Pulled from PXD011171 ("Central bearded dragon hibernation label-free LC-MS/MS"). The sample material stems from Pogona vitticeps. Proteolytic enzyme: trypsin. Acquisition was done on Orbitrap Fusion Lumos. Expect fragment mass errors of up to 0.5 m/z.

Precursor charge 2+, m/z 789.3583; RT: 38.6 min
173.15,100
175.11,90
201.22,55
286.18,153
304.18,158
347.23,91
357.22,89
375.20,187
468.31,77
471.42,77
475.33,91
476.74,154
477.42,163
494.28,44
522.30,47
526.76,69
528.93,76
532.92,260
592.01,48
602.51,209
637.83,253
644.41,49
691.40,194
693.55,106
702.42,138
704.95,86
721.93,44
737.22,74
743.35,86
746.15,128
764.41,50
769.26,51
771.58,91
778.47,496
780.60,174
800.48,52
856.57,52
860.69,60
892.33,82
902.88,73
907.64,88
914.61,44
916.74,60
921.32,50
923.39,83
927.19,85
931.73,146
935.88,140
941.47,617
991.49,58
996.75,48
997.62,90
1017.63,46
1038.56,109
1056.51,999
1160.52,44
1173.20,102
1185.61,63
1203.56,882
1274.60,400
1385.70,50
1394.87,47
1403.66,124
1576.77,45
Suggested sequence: SSEAFDYSSEKATR 99%
Formula: C66H100N18O27
Calculated mass: 1576.7005 Da
Precursor error: +1.0 ppm
Share of listed intensity explained: 68%
Bond coverage: 9 of 13
Species: Pogona vitticeps
Measured neutral mass: 1576.702 Da
Order taken from the database: S2-E3, S9-E10, A12-R14
Annotation:
347.23 → y3+
475.33 → y4+
691.40 → y6+
778.47 → y7+
941.47 → y8+
471.42 → y8++
1056.51 → y9+
528.93 → y9++
1203.56 → y10+
602.51 → y10++
1274.60 → y11+
637.83 → y11++
746.15 → y13++
304.18 → b3+
375.20 → b4+
522.30 → b5+
800.48 → b7+
923.39 → y8-H2O+
1038.56 → y9-H2O+
1185.61 → y10-H2O+
286.18 → b3-H2O+
357.22 → b4-H2O+
494.28 → a5+
175.11 → b2+ or y1+
693.55 → y12-H2O++ or b13-H2O++
702.42 → y12++ or b13++
1403.66 → y12+ or b13+
780.60 → prec-H2O++